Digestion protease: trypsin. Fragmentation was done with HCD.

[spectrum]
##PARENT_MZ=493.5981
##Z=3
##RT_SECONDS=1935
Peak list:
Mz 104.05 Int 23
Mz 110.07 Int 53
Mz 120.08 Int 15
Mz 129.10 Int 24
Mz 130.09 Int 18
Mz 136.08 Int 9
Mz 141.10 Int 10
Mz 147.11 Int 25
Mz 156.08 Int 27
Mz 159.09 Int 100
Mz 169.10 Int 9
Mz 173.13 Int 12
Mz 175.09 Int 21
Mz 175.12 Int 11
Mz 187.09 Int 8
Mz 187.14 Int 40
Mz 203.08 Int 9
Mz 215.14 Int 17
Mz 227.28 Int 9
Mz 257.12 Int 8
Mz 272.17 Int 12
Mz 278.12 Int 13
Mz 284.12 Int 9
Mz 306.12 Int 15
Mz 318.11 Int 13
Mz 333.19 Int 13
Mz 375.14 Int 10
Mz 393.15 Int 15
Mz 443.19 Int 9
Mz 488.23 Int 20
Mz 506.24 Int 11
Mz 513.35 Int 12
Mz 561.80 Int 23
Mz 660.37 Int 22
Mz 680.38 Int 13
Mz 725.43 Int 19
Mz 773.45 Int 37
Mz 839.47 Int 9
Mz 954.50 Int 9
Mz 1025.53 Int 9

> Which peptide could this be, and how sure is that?
LGWPADNPDLKPR, confident

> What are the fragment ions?
175.12: y1
272.17: y2
513.35: y4
725.43: y6
839.47: y7
954.50: y8
1025.53: y9
561.80: y10++
284.12: internal PAD
159.09: immonium W

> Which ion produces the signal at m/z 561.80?
m/z 561.80: y10++, the last 10 residues (PADNPDLKPR), charge 2+.

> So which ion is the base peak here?
mz=159.09; ion=immonium W; description=the immonium ion of tryptophan

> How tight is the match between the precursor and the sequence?
Theoretical m/z = 493.5965, thus error = +3.2 ppm.

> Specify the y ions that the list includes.
y1, y2, y4, y6, y7, y8, y9 and y10.